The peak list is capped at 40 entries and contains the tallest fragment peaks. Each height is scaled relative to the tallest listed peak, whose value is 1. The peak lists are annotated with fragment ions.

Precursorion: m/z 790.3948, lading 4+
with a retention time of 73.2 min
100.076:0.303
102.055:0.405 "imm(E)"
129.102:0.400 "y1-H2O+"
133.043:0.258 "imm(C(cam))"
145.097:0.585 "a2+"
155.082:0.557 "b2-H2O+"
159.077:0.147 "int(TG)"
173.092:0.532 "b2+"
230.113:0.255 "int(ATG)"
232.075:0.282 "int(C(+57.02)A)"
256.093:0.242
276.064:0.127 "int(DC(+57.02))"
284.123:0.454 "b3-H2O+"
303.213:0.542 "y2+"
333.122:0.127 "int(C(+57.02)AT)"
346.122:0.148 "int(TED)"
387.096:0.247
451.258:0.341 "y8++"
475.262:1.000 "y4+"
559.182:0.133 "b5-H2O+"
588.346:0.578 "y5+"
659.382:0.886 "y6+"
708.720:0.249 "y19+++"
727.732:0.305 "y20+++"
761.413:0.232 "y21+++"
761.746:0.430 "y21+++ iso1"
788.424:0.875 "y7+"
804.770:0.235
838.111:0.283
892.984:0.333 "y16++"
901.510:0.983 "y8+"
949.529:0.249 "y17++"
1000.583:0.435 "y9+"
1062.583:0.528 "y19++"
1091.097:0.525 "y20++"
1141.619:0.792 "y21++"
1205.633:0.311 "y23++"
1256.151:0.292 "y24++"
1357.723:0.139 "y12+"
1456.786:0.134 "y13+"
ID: ATEDC(+57.02)ATGATGPELEAKVEEVVLEAIGDRK
Confidence: firm, 99%
Backbone bonds with an ion: 17 of 29
Source protein: Paralemmin-3 (PALM3, A6NDB9)
Species: Homo sapiens
Residues the ladder does not order: A1-T2, E3-A6, G8-A9, P12-E13, E15-K17, E19-V21, G27-D28, R29-K30

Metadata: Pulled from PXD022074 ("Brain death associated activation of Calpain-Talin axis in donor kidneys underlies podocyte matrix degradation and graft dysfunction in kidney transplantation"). The sample was obtained from Homo sapiens. Sample details: run type: fraction series; material: kidney cortex biopsy, pooled; fraction: gel slice 07. Enzyme: trypsin. Instrument for these spectra: Q Exactive HF.